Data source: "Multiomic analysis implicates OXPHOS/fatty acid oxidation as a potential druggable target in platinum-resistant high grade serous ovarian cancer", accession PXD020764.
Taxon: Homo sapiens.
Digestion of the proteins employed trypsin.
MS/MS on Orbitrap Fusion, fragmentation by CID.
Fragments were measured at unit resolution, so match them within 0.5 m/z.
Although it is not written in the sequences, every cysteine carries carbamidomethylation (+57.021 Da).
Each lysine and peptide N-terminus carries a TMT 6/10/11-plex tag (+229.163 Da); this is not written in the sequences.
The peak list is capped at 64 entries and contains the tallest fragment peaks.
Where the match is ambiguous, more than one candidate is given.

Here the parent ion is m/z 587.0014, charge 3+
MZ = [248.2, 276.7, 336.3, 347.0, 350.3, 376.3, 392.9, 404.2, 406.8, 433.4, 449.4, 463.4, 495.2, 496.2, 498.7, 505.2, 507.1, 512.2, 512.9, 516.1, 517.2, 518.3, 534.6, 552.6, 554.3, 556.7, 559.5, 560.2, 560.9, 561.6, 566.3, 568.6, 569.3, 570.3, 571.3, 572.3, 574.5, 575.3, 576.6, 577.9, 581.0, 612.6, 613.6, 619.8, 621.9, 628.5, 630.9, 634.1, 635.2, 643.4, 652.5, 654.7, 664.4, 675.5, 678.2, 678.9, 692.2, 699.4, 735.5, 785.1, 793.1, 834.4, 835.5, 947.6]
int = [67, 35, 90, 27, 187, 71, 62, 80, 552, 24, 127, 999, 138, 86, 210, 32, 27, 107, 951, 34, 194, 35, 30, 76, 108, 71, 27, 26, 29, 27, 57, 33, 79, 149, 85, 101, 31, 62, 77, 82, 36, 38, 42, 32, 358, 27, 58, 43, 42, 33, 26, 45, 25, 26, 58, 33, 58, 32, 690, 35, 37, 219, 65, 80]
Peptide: AGHGFLLVFAINDR
Assignment confidence: 99%
Elemental formula: C79[13C]4H128N21[15N]O20
Calculated mass: 1757.9780 Da
Bond coverage: 8 of 13
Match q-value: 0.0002
Protein match: Ras-related protein R-Ras (RRAS, P10301)
Neutral mass: 1757.982 Da
Residues whose order the peaks leave open: A1-H3, G4-F5, F9-A10, N12-D13
Ion assignments: 404.2 (y3), 517.2 (y4), 834.4 (y7), 947.6 (y8), 495.2 (b3), 699.4 (b5), 350.3 (b5^2), 406.8 (b6^2), 463.4 (b7^2), 512.9 (b8^2), 621.9 (b10^2), 793.1 (b13^2), 570.3 (y5-18), 735.5 (y6 or b12^2), 518.3 (y4 M+1), 835.5 (y7 M+1)